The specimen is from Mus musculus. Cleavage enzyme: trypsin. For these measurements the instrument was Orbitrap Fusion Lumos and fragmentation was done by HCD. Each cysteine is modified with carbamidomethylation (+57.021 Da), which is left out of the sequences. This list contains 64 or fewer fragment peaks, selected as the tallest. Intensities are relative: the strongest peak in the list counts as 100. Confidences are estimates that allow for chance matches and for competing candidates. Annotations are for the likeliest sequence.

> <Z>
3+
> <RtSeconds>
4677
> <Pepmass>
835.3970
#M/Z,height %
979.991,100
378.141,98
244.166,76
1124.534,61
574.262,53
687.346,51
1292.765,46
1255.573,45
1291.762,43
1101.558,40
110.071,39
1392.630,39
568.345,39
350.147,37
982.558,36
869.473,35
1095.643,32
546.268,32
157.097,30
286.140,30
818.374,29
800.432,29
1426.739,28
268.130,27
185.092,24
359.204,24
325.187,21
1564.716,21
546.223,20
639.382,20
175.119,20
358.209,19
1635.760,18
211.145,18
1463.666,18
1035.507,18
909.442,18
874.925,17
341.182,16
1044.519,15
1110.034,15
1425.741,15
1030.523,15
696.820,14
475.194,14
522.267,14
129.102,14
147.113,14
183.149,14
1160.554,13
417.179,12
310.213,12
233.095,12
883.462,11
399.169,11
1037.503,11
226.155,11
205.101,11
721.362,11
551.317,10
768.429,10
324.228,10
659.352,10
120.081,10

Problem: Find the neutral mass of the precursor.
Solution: M = (m/z − 1.00728) × 3 = 2503.169 Da.

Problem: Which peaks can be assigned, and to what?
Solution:
175.119  y1
359.204  y3
522.267  y4
721.362  y6
909.442  y8
1037.503  y9
1124.534  y10
1255.573  y11
1392.630  y12
696.820  y12++
1463.666  y13
1564.716  y14
1635.760  y15
818.374  y15++
874.925  y16++
979.991  y18++
1044.519  y19++
1110.034  y20++
1160.554  y21++
185.092  b2
286.140  b3
417.179  b4
546.223  b5
1035.507  y19-H2O++
268.130  b3-H2O
399.169  b4-H2O
157.097  a2
183.149  PL-CO internal
205.101  TM-CO internal
211.145  PL internal
233.095  TM internal
324.228  PLL internal
110.071  imm. H

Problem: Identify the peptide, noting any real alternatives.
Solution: SPTMEPLLATAHMSQSTAQYPSR (prob. 90%)

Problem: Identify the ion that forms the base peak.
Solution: m/z 979.991 = y18++; the last 18 residues (PLLATAHMSQSTAQYPSR), charge 2+.